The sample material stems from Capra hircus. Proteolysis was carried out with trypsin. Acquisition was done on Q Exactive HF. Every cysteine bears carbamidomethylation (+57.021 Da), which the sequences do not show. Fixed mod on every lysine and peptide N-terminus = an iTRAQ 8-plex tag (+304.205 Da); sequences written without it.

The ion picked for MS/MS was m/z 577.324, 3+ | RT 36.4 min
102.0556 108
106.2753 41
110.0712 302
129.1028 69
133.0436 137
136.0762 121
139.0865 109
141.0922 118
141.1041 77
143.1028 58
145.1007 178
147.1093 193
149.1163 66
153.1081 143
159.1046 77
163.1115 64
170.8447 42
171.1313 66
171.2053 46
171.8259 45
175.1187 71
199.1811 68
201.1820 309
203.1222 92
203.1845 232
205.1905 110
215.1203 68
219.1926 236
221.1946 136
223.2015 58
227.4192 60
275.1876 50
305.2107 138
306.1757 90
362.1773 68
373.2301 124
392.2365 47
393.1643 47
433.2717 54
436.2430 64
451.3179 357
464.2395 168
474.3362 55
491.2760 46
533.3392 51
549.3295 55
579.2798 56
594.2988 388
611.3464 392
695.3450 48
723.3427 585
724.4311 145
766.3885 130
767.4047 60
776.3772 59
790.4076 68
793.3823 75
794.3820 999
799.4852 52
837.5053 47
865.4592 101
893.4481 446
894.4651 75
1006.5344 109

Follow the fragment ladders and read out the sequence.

Neutral precursor mass: 1728.950 Da, from m/z 577.324 at charge 3+.

y ions: C-terminus first, starting mass water plus a proton (19.018):
y1 451.3179: +432.3001 = K(+304.21)
y2 611.3464: +160.0285 = C(+57.02)
y3 724.4311: +113.0847 = L/I
y4 837.5053: +113.0742 = L/I
Going from the last y ion to the whole peptide (MH+): 892.45 = residues not identified by this step

b-ion series, N-terminus onward, starting at 1.007 (a proton):
b ion 594.2988: +593.2915 = possibly C(+57.02) + E, after taking off the terminal +304.21 (order not shown)
b ion 723.3427: +129.0439 = E
b ion 794.3820: +71.0393 = A
b ion 893.4481: +99.0661 = V
b ion 1006.5344: +113.0863 = L/I
Step from the last b ion to MH+ less water: 705.41 = residues not identified by this step

The steps fix <gap 593.2915>EAVLLCK, where a mass stands for residues that they leave open. L = Leu or Ile.

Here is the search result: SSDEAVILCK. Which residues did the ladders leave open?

Gap 593.2915 -> (+304.21)-SSD (593.296)
Total: 1728.954 Da calculated, 1728.950 Da from the precursor.

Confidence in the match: 99%
Annotation: immonium E at 102.0556 | immonium C(cam) at 133.0436 | cleaved tag at 305.2107 | y2++ at 306.1757 | y1 at 451.3179 | b3 at 594.2988 | y2 at 611.3464 | a4 at 695.3450 | b4 at 723.3427 | y3 at 724.4311 | a5 at 766.3885 | b5-H2O at 776.3772 | b5 at 794.3820 | y4 at 837.5053 | a6 at 865.4592 | b6 at 893.4481 | b7 at 1006.5344